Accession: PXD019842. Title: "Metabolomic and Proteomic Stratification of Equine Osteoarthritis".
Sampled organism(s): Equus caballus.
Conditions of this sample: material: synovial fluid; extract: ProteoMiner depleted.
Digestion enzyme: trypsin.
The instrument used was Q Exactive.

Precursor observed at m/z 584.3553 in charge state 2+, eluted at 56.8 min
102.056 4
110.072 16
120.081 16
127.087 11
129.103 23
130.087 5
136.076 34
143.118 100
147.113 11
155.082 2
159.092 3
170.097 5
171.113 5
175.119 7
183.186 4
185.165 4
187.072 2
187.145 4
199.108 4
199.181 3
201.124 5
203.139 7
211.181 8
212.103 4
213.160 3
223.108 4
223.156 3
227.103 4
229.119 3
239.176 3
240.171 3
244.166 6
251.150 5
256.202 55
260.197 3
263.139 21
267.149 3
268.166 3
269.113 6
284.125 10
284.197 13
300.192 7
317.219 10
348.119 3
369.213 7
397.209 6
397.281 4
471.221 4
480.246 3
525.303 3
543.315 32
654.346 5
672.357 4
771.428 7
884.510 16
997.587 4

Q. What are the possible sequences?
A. [Carbamidomethyl]-LLLVEPEGIK (0.90)

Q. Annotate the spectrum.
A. 147.113 (y1), 260.197 (y2), 317.219 (y3), 543.315 (y5), 672.357 (y6), 771.428 (y7), 884.510 (y8), 997.587 (y9), 171.113 (b1), 284.197 (b2), 397.281 (b3), 129.103 (y1-H2O), 130.087 (y1-NH3), 300.192 (y3-NH3), 525.303 (y5-H2O), 654.346 (y6-H2O), 143.118 (a1), 256.202 (a2), 185.165 (internal LV-CO), 187.072 (internal EG), 199.108 (internal EP-CO), 201.124 (internal VE-CO), 213.160 (internal LV), 227.103 (internal EP), 229.119 (internal VE), 284.125 (internal PEG), 397.209 (internal PEGI), 102.056 (immonium E)

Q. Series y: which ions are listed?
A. y1, y2, y3, y5, y6, y7, y8 and y9.

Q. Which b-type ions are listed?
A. b1, b2 and b3.